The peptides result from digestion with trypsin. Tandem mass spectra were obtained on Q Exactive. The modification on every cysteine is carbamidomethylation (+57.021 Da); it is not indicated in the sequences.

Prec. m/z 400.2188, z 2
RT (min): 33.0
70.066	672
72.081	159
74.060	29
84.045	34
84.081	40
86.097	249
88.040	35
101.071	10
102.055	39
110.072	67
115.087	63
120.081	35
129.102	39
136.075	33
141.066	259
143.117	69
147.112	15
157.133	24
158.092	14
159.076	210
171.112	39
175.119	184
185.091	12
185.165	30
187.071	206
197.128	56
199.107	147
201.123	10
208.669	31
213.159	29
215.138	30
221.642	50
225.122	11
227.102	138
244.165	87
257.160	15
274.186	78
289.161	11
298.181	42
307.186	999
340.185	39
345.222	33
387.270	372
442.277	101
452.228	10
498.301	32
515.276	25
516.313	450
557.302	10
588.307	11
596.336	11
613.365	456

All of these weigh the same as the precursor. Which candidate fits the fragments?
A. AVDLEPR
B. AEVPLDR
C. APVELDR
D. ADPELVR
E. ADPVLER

D, i.e. ADPELVR. b and y ions matched to peaks: 2 for A, 1 for B, 1 for C, 7 for D and 5 for E.

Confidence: confident, 99%
Assigned peaks:
307.186	y5++
70.066	imm P
613.365	y5
516.313	y4
387.270	y3
86.097	imm L/I
159.076	a2
187.071	b2
175.119	y1
72.081	imm V
199.107	int. PE-CO
227.102	int. PE
274.186	y2
298.181	y5-H2O++
102.055	imm E
340.185	int. PEL
88.040	imm D
84.045	imm E-H2O
498.301	y4-H2O
185.165	int. LV-CO
213.159	int. LV
257.160	y2-NH3
158.092	y1-NH3
596.336	y5-NH3